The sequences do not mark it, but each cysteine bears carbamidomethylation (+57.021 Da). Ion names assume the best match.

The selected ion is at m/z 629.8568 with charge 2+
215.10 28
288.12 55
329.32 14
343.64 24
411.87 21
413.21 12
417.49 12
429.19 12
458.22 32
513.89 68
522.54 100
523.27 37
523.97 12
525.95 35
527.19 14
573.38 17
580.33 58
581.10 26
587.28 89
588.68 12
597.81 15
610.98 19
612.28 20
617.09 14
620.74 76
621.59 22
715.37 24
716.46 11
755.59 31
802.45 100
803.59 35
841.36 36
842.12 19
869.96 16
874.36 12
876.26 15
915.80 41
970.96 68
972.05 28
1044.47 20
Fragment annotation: {"b2": 215.10, "y2": 288.12, "a4": 429.19, "y8 2+": 458.22, "y9 2+": 523.27, "y10 2+": 580.33, "y5": 587.28, "p-H2O 2+": 620.74, "y6": 715.37, "y6 M+1": 716.46, "y7": 802.45, "y7 M+1": 803.59, "y9": 1044.47}
Suggested sequence: VDELSKGLELR - 0.99
PTMs: none; Precursor mass error: +4.9 ppm; Matched intensity: 44%; Backbone bonds with an ion: 7 of 10; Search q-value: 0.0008; Protein match: DEAD-box ATP-dependent RNA helicase CshA (cshA, A0A2T5IF61); Neutral mass: 1257.699 Da; Stretches of unproven order: G7-E9, L10-R11

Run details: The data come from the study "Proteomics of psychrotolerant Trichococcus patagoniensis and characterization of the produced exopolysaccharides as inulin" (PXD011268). The sample material stems from Trichococcus patagoniensis. The sample: strain: DSM 18806T; material: cells; treatment: growth at 0 °C; extract: French press lysate, in-gel tryptic digest; fraction: gel slice b. The proteins underwent trypsin digestion. The instrument in this experiment was LTQ Orbitrap; ions were fragmented by CID. Fragment m/z values are accurate only to about 0.5.